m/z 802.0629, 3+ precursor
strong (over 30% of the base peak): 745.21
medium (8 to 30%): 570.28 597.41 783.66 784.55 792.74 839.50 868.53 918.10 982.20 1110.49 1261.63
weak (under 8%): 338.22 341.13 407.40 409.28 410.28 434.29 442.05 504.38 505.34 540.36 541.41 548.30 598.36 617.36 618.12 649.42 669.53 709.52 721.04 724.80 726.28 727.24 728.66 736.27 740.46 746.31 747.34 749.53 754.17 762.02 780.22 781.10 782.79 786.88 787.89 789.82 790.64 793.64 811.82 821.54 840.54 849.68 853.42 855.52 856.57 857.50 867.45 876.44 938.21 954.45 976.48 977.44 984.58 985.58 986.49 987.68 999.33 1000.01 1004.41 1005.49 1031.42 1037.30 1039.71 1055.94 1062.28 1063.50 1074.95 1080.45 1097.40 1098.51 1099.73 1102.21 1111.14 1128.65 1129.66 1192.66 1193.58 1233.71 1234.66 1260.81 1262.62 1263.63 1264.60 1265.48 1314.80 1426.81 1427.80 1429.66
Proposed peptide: AIAADPEYAEAYSNVGLVYLM[Oxidation]K [0.90]
Modified residues: oxidation on M21
Elemental formula: C109H166N24O35S
Error: +0.0 ppm
Cleavages seen: 6 of 21
Neutral mass: 2403.167 Da
Order not fixed by the main ion series: A1-I2, A3-D5, P6-E10, A11-V15, G16-L17, Y19-K22
Ions assigned: 570.28 y4+, 783.66 b15++, 839.50 y7+, 840.54 y7+ iso1, 868.53 b17++, 918.10 b18++, 982.20 y17++, 1031.42 b10+, 1110.49 y20++

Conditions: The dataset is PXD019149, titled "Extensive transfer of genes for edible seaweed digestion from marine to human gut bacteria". The sample material stems from Bacteroides thetaiotaomicron. Sample conditions: strain: 3731. Protease used: trypsin. Recorded with CID fragmentation (instrument: LTQ Orbitrap Classic). The fragment scans are low resolution (about ±0.5 m/z).